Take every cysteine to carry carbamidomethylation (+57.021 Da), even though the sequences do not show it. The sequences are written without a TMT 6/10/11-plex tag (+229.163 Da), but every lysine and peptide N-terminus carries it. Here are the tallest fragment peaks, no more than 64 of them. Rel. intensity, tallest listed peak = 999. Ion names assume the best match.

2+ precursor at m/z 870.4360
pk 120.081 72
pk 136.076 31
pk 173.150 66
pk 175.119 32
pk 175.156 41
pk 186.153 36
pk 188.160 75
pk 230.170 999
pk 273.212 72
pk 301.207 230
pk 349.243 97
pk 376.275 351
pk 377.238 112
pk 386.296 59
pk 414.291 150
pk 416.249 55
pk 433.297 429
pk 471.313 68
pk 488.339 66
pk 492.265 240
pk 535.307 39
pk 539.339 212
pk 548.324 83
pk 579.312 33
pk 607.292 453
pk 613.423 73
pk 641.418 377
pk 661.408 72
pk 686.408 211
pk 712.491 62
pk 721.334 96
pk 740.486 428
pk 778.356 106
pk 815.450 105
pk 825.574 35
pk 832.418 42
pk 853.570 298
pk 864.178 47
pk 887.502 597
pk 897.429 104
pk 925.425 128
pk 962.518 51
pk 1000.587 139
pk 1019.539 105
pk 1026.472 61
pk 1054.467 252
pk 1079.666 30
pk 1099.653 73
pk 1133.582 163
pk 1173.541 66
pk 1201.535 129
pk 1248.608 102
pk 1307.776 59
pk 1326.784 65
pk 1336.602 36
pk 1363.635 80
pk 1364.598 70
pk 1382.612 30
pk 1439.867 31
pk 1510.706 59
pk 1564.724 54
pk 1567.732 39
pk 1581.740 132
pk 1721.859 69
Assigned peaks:
y1 376.275
y2 539.339
y3 686.408
y4 815.450
y5 962.518
y6 1019.539
y7 1133.582
y8 1248.608
y9 1363.635
b1 377.238
b2 492.265
b3 607.292
b4 721.334
b5 778.356
b6 925.425
b7 1054.467
b8 1201.535
b9 1364.598
a1 349.243
a6 897.429
a7 1026.472
a8 1173.541
a9 1336.602
imm. F 120.081
imm. Y 136.076
whole tag 230.170
Peptide: FDDNGFEFYK [almost certain, 99%]
Chemical formula: C77[13C]8H116N14[15N]2O23
Theoretical neutral mass: 1738.8608 Da
Precursor error: -1.9 ppm
Share of listed intensity explained: 50%
Backbone bonds with an ion: 9 of 9
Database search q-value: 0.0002
Organism: Staphylococcus aureus
Precursor neutral mass: 1738.857 Da

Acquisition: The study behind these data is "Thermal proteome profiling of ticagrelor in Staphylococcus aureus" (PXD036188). Sample source (organism): Staphylococcus aureus. Conditions of this sample: tmt mix: ticagrelor doses and temperatures (2D thermal proteome profiling). The proteins underwent trypsin digestion. The instrument used was Q Exactive.